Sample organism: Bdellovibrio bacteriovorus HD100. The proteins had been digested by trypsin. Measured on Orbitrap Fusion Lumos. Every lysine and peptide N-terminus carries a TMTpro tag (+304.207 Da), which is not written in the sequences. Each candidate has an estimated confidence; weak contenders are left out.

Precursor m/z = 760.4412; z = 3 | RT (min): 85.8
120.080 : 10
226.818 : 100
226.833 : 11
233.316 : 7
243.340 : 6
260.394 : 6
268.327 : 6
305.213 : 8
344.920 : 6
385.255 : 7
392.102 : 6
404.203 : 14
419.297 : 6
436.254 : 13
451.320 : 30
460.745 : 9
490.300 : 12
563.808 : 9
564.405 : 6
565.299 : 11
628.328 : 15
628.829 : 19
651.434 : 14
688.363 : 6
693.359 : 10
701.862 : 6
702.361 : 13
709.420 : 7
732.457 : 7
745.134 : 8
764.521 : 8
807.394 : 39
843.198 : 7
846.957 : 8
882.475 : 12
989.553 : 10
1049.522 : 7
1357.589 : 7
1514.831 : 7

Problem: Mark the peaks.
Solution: imm. F (120.080), whole tag (305.213), y1 (451.320), b7²⁺ (563.808), y2 (564.405), b8²⁺ (628.328), b8²⁺ iso1 (628.829), y3 (651.434), b9²⁺ (701.862), y4 (764.521), b6 (989.553)

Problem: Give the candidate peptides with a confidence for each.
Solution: EAILEEHEFLLSLK (very high)
Apparently also in the isolation window: MEQNLELLATAETWDNGKPIR [z=4] - y3 (385.255), b2 (565.299), b3 (693.359), b4 (807.394), b6 (1049.522)